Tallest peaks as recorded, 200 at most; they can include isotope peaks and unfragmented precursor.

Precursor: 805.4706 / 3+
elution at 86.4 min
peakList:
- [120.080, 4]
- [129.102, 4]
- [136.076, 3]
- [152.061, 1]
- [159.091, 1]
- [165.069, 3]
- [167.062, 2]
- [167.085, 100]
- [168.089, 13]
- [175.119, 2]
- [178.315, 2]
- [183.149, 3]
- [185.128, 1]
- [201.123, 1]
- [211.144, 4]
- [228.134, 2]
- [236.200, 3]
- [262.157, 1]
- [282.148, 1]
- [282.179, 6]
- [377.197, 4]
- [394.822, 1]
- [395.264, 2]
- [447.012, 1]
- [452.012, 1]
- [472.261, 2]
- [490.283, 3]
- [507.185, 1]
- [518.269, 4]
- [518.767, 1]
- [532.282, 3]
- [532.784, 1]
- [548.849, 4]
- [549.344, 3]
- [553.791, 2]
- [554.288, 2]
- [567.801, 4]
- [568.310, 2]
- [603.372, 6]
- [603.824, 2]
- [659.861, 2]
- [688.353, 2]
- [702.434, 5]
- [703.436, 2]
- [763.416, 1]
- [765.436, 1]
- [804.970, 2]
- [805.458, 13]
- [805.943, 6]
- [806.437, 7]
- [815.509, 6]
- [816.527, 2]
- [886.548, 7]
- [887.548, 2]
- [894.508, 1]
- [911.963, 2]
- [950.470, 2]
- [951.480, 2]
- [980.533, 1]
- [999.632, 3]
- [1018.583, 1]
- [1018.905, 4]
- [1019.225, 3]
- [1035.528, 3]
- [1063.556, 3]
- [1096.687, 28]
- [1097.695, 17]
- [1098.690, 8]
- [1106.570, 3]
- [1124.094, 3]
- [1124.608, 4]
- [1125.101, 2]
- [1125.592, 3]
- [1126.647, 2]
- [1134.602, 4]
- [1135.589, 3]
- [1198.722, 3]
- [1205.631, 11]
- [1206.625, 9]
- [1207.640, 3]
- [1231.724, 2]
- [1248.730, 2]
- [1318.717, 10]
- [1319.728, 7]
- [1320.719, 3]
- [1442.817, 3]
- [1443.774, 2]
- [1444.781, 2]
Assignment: VYPHPQDLLAALPLALVLLAMR
Reliability: near certain, 99%
Next best: none found
Mods: none
Elemental formula: C114H188N28O27S
Precursor mass error: -0.8 ppm
Explained intensity: 38%
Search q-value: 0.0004
Protein: Ceramide synthase 4 (CERS4, Q9HA82)
Location: 32-53
Taxon: Homo sapiens
Assigned peaks: y1 at 175.119, y3 at 377.197, y4 at 490.283, y6 at 702.434, y7 at 815.509, y8 at 886.548, y9 at 999.632, y10 at 1096.687, y10++ at 548.849, b8 at 950.470, b9 at 1063.556, b9++ at 532.282, b10 at 1134.602, b10++ at 567.801, b11 at 1205.631, b12 at 1318.717, b12++ at 659.861, internal-ALP at 282.179, internal-ALPL at 395.264, Imm-Y at 136.076, b9++ M+1 at 532.784, y6 M+1 at 703.436, y8 M+1 at 887.548, b8 M+1 at 951.480, y10 M+1 at 1097.695, y10 M+2 at 1098.690, b11 M+1 at 1206.625, b12 M+1 at 1319.728

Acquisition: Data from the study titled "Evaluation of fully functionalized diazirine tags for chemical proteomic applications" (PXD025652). The specimen is from Homo sapiens. The enzyme used for digestion was trypsin. The instrument in this experiment was Orbitrap Fusion Lumos; ions were fragmented by HCD.